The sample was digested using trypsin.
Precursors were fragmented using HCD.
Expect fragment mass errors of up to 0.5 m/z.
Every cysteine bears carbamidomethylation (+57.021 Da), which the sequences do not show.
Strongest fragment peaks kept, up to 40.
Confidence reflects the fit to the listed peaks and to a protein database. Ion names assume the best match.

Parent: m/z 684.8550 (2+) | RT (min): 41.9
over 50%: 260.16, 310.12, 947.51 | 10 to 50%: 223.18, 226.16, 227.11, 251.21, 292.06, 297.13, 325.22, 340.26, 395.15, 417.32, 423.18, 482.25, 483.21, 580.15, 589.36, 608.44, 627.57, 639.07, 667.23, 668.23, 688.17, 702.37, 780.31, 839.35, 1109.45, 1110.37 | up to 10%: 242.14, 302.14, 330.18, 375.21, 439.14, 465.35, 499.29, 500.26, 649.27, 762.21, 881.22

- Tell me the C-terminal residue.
  It is lysine (K).

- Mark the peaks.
  260.16: y(2), 375.21: y(3), 589.36: y(5), 702.37: y(6), 839.35: y(7), 627.57: y(11)(2+), 302.14: b(3), 667.23: b(6), 780.31: b(7), 881.22: b(8), 1109.45: b(10), 242.14: y(2)-H2O, 649.27: b(6)-H2O, 762.21: b(7)-H2O, 668.23: b(6) iso1, 1110.37: b(10) iso1

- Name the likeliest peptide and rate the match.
  DGEDLHLTIDIK
Match probability: 0.99

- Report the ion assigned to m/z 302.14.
  Ion b(3) is the peak at m/z 302.14: the first 3 residues (DGE), charge 1+.

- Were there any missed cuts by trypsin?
  None present.

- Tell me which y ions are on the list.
  y2, y3, y5, y6, y7 and y11.